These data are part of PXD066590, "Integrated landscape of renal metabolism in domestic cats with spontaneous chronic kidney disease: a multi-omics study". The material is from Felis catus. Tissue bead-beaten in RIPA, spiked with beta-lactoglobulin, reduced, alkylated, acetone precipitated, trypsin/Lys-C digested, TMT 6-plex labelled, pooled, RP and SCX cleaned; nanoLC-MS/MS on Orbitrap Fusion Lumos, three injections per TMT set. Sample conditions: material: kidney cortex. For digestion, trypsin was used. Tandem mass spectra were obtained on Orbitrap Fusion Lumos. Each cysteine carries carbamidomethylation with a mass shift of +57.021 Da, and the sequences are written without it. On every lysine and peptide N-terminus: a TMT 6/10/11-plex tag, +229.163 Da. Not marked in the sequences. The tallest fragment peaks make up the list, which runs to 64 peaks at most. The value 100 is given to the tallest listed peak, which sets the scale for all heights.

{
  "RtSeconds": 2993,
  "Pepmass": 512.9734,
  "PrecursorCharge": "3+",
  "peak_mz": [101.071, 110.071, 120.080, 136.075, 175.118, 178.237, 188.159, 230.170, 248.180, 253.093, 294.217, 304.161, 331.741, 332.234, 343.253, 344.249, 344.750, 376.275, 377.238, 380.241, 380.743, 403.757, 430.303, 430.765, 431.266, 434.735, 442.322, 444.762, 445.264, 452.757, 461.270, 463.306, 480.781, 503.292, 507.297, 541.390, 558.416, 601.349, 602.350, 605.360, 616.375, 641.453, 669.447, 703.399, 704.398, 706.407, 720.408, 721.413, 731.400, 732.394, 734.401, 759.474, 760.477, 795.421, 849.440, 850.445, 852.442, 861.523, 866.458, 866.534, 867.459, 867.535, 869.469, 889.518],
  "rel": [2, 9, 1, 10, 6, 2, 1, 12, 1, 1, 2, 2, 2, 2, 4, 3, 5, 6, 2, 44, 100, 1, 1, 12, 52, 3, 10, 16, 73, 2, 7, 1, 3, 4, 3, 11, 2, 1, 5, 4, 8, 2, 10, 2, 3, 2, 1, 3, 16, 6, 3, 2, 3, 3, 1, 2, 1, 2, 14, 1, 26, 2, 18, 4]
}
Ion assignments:
- 101.07: imm Q
- 110.07: imm H
- 175.12: y1
- 230.17: whole tag
- 343.25: b1
- 403.76: b5 2+
- 434.74: y7 2+
- 442.32: b2
- 452.76: b6-NH3 2+
- 461.27: b6 2+
- 503.29: y4
- 507.30: precursor-NH3 3+
- 541.39: b3
- 616.38: y5
- 641.45: a4
- 669.45: b4
- 731.40: y6
- 850.45: y7-H2O
Peptide candidates:
1. LVVQHDINTLR - secure, 99%
Modified residues: only the fixed ones
Chemical formula: C65[13C]4H118N19[15N]O19
Monoisotopic mass: 1535.8987 Da
Error: -0.2 ppm
Backbone bonds with an ion: 8 of 10
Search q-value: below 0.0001
Order not shown by the fragments: N8-L10